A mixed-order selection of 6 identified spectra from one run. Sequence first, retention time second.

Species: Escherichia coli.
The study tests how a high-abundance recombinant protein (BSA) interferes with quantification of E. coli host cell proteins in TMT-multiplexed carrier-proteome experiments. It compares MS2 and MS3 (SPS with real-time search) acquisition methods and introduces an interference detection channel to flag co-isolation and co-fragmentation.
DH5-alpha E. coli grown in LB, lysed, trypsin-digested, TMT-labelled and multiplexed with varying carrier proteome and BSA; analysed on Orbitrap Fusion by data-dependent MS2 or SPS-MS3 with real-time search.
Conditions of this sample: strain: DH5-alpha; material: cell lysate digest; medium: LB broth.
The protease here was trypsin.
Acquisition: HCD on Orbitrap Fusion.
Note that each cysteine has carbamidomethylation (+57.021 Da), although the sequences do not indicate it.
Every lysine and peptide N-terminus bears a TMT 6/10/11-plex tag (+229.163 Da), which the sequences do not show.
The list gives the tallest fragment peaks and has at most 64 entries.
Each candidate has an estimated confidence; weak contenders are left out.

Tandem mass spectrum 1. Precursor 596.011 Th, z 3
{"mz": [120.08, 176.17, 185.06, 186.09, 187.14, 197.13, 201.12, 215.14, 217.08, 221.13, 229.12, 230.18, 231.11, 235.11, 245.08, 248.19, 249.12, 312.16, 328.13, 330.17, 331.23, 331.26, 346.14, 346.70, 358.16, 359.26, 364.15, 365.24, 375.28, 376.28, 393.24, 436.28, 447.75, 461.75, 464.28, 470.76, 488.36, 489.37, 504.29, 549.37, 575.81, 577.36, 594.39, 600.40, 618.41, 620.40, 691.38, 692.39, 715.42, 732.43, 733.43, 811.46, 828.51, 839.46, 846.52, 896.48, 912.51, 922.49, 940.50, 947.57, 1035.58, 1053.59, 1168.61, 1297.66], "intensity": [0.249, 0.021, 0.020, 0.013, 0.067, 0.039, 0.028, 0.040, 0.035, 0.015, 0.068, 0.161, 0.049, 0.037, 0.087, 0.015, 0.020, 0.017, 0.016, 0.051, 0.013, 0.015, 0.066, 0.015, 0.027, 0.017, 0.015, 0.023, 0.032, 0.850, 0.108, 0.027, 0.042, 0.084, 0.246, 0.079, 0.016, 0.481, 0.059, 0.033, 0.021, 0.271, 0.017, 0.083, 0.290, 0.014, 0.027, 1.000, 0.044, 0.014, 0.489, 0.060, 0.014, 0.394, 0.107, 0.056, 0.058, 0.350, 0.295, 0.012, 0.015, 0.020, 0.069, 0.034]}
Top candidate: YAIDFTLDEIK
Confidence: 99%
Interpreted peaks:
mz,ion
692.39,b4
376.28,y1
733.43,y4
489.37,y2
839.46,b5
922.49,b6-H2O
940.50,b6
618.41,y3
577.36,b3
120.08,Imm-F
464.28,b2
393.24,b1
846.52,y5
245.08,int DE
600.40,y3-H2O
1168.61,b8
229.12,int ID
187.14,int TL-CO
346.14,int DFT-H2O
811.46,a5
912.51,a6
330.17,int TLD
231.11,int FT-H2O
715.42,y4-H2O
215.14,int TL
197.13,int TL-H2O
217.08,int DE-CO
1297.66,b9
549.37,a3
201.12,int ID-CO
436.28,a2
358.16,int LDE
365.24,a1
1053.59,b7
249.12,int FT
312.16,int TLD-H2O
359.26,y1-NH3
221.13,int FT-CO
364.15,int DFT
1035.58,b7-H2O
828.51,y5-H2O
947.57,y6
RT: 87.0 min

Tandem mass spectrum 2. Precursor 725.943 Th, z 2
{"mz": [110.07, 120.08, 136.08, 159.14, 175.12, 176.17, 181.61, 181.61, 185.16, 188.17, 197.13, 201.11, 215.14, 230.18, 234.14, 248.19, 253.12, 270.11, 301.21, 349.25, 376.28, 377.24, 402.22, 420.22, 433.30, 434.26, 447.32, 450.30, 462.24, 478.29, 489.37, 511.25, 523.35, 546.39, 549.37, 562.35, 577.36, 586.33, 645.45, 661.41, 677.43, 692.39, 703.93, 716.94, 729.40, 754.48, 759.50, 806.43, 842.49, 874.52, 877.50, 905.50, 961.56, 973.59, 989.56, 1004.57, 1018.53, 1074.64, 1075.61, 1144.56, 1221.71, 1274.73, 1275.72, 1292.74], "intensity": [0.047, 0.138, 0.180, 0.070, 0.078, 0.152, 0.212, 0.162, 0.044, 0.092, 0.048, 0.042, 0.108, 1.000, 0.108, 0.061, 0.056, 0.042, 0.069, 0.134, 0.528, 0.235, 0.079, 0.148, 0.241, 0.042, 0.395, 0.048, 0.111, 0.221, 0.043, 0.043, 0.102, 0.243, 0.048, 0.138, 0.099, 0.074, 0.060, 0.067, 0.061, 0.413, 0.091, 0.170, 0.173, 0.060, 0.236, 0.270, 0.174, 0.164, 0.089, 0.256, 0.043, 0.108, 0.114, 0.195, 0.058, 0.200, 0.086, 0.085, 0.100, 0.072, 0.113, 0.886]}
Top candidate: FTVDNVVAK
Confidence: 99%
Interpreted peaks:
mz,ion
376.28,y1
692.39,b4
447.32,y2
806.43,b5
905.50,b6
546.39,y3
759.50,y5
377.24,b1
478.29,b2
1074.64,y8
1004.57,b7
716.94,prec-H2O++
874.52,y6
120.08,Imm-F
349.25,a1
973.59,y7
577.36,b3
877.50,a6
1075.61,b8
645.45,y4
450.30,a2
549.37,a3
RT: 34.3 min

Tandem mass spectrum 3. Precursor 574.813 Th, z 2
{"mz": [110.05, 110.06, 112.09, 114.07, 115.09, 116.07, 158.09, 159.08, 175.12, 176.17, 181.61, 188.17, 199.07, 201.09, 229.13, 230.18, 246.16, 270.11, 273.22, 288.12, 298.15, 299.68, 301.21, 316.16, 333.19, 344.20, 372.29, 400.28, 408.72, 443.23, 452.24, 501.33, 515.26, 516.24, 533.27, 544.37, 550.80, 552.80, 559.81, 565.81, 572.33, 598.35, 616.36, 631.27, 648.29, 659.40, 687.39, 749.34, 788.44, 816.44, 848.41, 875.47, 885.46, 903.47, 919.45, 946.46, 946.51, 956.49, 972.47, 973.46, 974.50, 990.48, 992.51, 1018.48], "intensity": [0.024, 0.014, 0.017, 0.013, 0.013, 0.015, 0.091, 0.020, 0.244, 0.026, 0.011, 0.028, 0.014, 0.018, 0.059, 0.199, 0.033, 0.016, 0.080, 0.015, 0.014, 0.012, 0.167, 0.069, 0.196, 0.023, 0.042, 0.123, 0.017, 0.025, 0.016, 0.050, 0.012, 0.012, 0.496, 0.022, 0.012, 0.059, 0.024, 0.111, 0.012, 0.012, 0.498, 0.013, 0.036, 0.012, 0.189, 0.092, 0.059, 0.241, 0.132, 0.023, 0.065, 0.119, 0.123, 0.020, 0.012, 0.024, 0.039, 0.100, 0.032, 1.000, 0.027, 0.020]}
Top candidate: AVTDAESAR
Confidence: 99%
Interpreted peaks:
mz,ion
616.36,b4
533.27,y5
175.12,y1
816.44,b6
333.19,y3
687.39,b5
848.41,y8
400.28,b2
903.47,b7
565.81,prec-H2O++
749.34,y7
158.09,y1-NH3
316.16,y3-NH3
885.46,b7-H2O
229.13,y2-NH3
788.44,a6
501.33,b3
372.29,a2
648.29,y6
246.16,y2
974.50,b8
956.49,b8-H2O
875.47,a7
159.08,int SA
201.09,int AE
112.09,Imm-R-NH3
270.11,int TDA-H2O
288.12,int TDA
631.27,y6-NH3
946.51,a8
598.35,b4-H2O
515.26,y5-H2O
516.24,y5-NH3
659.40,a5
RT: 4.5 min

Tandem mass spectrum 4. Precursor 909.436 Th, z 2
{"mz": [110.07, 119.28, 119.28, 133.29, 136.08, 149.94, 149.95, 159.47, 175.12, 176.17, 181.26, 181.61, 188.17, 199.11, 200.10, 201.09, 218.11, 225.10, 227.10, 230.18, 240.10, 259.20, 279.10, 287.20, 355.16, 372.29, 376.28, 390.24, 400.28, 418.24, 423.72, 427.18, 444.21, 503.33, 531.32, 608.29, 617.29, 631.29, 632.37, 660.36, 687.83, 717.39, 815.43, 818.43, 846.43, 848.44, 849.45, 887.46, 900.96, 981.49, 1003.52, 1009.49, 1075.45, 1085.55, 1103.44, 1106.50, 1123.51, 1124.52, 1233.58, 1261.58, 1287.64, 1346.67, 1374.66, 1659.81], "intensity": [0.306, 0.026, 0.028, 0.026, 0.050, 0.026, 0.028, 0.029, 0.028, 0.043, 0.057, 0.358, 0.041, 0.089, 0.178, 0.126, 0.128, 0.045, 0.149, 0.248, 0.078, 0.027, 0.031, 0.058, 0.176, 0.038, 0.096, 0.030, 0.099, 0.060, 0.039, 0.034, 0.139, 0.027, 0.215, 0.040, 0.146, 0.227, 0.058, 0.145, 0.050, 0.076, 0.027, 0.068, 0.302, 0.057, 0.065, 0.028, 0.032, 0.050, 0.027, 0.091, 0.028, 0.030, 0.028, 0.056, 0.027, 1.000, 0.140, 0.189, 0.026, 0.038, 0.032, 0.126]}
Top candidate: GIMEGEYDHLPEQA
Confidence: 99%
Interpreted peaks:
mz,ion
1124.52,b8
110.07,Imm-H
846.43,b6
631.29,b9++
531.32,b3
1261.58,b9
200.10,y2-H2O
355.16,int PEQ
227.10,int PE
660.36,b4
1233.58,a9
444.21,y4
218.11,y2
201.09,y2-NH3
400.28,b2
1009.49,b7
199.11,int PE-CO
717.39,b5
818.43,a6
632.37,a4
1106.50,b8-H2O
136.08,Imm-Y
687.83,b10++
981.49,a7
372.29,a2
1346.67,a10
427.18,y4-NH3
1374.66,b10
279.10,int YD
503.33,a3
RT: 25.5 min

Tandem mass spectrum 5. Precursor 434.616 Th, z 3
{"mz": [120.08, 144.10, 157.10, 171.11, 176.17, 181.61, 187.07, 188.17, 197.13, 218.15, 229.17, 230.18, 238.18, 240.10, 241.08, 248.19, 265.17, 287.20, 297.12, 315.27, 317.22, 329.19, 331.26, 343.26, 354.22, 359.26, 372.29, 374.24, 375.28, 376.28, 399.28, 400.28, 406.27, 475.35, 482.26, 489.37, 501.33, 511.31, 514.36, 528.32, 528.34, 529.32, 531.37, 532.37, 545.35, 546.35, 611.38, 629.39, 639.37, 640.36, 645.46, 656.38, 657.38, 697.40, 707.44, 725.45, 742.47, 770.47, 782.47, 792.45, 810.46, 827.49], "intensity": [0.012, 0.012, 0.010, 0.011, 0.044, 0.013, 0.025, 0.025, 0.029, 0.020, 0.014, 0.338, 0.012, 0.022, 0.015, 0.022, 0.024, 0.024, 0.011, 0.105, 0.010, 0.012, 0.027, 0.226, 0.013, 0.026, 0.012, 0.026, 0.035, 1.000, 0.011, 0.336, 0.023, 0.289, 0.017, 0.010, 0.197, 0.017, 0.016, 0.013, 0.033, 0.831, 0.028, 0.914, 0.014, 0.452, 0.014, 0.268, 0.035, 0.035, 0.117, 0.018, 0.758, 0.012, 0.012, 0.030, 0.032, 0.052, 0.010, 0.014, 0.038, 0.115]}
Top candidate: IGEQLGVK
Confidence: 99%
Interpreted peaks:
mz,ion
376.28,y1
532.37,y3
529.32,b3
657.38,b4
400.28,b2
475.35,y2
629.39,a4
343.26,b1
501.33,a3
645.46,y4
827.49,b6
315.27,a1
770.47,b5
810.46,b6-NH3
639.37,b4-H2O
640.36,b4-NH3
742.47,a5
359.26,y1-NH3
511.31,b3-H2O
514.36,y3-H2O
372.29,a2
238.18,y2++
RT: 17.4 min

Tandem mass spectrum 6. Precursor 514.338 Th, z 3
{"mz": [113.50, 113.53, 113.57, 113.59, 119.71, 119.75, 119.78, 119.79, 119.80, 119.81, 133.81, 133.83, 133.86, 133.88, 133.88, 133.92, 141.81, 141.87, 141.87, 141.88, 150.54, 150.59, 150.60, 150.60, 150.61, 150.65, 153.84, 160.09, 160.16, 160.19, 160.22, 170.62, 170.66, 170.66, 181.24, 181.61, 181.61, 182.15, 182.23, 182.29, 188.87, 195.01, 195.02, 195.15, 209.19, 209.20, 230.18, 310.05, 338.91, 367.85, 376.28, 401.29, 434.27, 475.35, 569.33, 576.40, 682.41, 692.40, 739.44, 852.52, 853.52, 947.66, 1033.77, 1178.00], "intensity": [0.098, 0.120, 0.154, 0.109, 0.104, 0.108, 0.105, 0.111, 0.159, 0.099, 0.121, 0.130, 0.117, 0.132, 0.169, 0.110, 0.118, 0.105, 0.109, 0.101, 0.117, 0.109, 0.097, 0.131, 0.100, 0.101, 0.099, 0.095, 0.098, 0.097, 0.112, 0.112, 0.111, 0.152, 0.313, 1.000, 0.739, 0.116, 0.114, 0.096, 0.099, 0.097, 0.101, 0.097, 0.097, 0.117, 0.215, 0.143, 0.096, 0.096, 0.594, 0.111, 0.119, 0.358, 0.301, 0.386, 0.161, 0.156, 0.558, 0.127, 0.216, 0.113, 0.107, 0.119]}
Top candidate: PQGGIGLLTVK
Confidence: 99%
Interpreted peaks:
mz,ion
376.28,y1
739.44,b6
576.40,y3
475.35,y2
569.33,b4
682.41,b5
852.52,b7
RT: 60.4 min